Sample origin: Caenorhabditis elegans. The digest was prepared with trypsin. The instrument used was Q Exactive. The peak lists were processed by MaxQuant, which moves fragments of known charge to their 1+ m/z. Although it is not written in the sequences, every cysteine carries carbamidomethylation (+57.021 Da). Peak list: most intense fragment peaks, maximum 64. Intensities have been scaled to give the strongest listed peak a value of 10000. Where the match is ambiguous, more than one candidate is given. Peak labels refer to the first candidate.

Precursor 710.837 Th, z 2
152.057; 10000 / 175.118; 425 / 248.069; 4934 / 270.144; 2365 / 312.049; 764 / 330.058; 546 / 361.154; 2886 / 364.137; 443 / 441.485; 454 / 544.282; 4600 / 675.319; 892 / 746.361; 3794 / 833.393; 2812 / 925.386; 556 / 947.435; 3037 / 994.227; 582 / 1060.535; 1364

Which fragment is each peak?
m/z 248.07: b2
m/z 544.28: y5
m/z 746.36: b7
m/z 947.44: y9
m/z 361.15: b3
m/z 833.39: y8
m/z 1060.54: y10
m/z 675.32: b6
m/z 175.12: y1

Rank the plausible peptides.
  SCILNSAMPANSR | near certain, 99%

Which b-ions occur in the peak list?
b2, b3, b6 and b7.

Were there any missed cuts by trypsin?
None present.

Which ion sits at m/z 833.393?
m/z 833.393 represents y8, namely the last 8 residues (SAMPANSR), charge 1+.